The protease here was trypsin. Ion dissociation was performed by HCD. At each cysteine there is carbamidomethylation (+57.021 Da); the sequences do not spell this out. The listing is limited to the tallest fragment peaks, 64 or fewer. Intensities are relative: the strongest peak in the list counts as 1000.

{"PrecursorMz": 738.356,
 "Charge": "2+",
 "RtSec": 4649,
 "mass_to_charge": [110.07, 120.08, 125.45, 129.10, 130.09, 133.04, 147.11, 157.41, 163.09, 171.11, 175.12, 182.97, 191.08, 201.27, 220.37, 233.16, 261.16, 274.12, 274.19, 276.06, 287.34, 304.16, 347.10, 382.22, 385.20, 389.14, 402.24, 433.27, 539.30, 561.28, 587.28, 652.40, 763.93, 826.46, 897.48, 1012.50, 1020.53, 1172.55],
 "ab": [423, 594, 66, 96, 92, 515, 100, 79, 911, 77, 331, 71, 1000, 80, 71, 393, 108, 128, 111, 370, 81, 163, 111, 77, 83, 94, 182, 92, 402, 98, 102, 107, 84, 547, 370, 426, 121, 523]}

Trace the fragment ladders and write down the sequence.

Converting the precursor at m/z 738.356 (2+) to neutral mass gives 1474.697 Da.

y ladder from the C-terminus, baseline water + proton = 19.018:
y1 175.12: +156.10 = R
y2 274.19: +99.07 = V
y3 402.24: +128.05 = Q
y4 539.30: +137.06 = H
y5 652.40: +113.10 = L/I
y7 826.46: +174.06 = possibly S + S
y8 897.48: +71.02 = A
y9 1012.50: +115.02 = D
Final y -> MH+: 463.20 = unidentified residues

From a start of one proton (1.007), the b ions read from the N-terminal end:
b1 191.08: +190.07 = F with the terminal +43.01
b2 304.16: +113.08 = L/I

Joining the ladders at b 304.16 and y 1012.50: 160.05 = C(+57.02)

That gives [Carbamyl]-FLCDA[174.06]LHQVR; these steps do not settle the rest. I and L are not distinguished.

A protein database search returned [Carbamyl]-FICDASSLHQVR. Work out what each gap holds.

SS weighs 174.064, for the gap of 174.06.
Total: 1474.699 Da calculated, 1474.697 Da from the precursor.

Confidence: confident, 99%
Peak labels: 110.07 = imm. H; 120.08 = imm. F; 133.04 = imm. C(cam); 163.09 = a1; 175.12 = y1; 191.08 = b1; 274.12 = int IC; 274.19 = y2; 276.06 = int CD; 304.16 = b2; 347.10 = int CDA; 402.24 = y3; 539.30 = y4; 652.40 = y5; 826.46 = y7; 897.48 = y8; 1012.50 = y9; 1172.55 = y10